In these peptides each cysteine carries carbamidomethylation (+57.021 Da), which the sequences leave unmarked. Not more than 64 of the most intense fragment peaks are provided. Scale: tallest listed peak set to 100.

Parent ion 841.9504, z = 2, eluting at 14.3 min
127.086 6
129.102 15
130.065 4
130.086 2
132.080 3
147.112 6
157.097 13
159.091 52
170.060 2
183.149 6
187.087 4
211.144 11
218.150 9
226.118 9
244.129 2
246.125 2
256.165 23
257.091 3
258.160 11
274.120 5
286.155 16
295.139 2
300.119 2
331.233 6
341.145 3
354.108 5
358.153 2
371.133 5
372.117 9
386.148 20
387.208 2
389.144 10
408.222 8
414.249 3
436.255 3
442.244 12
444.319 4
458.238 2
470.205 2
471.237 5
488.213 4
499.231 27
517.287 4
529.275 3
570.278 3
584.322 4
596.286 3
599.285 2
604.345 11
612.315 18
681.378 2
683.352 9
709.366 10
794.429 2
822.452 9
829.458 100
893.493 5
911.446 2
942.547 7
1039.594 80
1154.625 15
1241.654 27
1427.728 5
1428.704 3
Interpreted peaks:
  129.102 a2
  130.086 y1-17
  147.112 y1
  157.097 b2
  159.091 immonium W
  183.149 internal PL-28
  211.144 internal PL
  218.150 y2
  226.118 internal PQ
  246.125 internal WS-28
  256.165 b3
  258.160 internal VW-28
  274.120 internal WS
  286.155 internal VW
  300.119 internal SDP
  331.233 y3
  371.133 internal WSD-18
  386.148 internal PQC
  387.208 internal CII
  389.144 internal WSD
  414.249 a4
  436.255 internal PLPQ
  442.244 b4
  444.319 y4
  458.238 internal CIIA
  488.213 internal VWSD
  499.231 internal LPQC
  529.275 b5
  596.286 internal PLPQC
  604.345 y5
  612.315 internal PQCII
  683.352 internal PQCIIA
  709.366 internal PLPQCI
  829.458 y7
  942.547 y8
  1039.594 y9
  1154.625 y10
  1241.654 y11
  1427.728 y12
Best match: GVVWSDPLPQCIIAK 0.99
Modifications: only the fixed ones
Formula: C77H123N19O21S
Theoretical neutral mass: 1681.8862 Da
Error: +0.0 ppm
Intensity explained: 85%
Backbone bonds with an ion: 12 of 14
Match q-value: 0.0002

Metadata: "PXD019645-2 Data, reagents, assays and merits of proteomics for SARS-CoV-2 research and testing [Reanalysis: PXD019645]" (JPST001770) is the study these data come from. Proteins were cut into peptides with trypsin. Analysis was carried out on Orbitrap Fusion Lumos.